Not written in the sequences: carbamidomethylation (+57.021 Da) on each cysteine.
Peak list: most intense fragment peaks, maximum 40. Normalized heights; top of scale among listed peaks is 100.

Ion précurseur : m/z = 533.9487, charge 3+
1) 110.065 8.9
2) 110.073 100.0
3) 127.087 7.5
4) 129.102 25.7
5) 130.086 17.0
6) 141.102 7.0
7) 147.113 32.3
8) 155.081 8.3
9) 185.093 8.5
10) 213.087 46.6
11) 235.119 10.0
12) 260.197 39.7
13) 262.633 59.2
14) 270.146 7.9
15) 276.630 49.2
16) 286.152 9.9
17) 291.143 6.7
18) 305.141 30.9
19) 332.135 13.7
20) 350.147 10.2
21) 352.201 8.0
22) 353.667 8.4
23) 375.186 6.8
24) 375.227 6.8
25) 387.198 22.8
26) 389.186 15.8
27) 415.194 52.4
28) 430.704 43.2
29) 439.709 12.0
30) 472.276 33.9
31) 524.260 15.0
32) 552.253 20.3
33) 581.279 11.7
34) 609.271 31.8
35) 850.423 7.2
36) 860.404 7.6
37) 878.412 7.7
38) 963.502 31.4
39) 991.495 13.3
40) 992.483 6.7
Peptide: REEHGPATLHPDIK
Posterior probability: 99%
Chemical formula: C69H110N22O22; Theoretical neutral mass: 1598.8165 Da; Matched intensity: 86%; Bonds covered: 12 of 13; Neutral mass: 1598.824 Da; Order taken from the database: R1-E2
Annotated peaks: 110.073 is imm(H), 127.087 is int GP-CO, 129.102 is y(1)-H2O, 130.086 is y(1)-NH3, 147.113 is y(1), 155.081 is int GP, 185.093 is int PD-CO, 213.087 is int PD, 235.119 is int HP, 260.197 is y(2), 270.146 is int PAT, 276.630 is b(4)(2+), 286.152 is b(2), 305.141 is b(5)(2+), 350.147 is int HPD, 353.667 is b(6)(2+), 375.227 is y(3), 387.198 is a(3), 389.186 is b(7)(2+), 415.194 is b(3), 430.704 is b(8)-H2O(2+), 439.709 is b(8)(2+), 472.276 is y(4), 524.260 is a(4), 552.253 is b(4), 581.279 is a(5), 609.271 is b(5), 850.423 is a(8), 860.404 is b(8)-H2O, 878.412 is b(8), 963.502 is a(9), 991.495 is b(9)

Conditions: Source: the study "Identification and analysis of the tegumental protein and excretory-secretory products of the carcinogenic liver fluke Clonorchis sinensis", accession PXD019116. The study covers Rattus norvegicus and Clonorchis sinensis. Conditions of this sample: time: adult stage. The sample was digested using trypsin. Source instrument: LTQ Orbitrap Elite.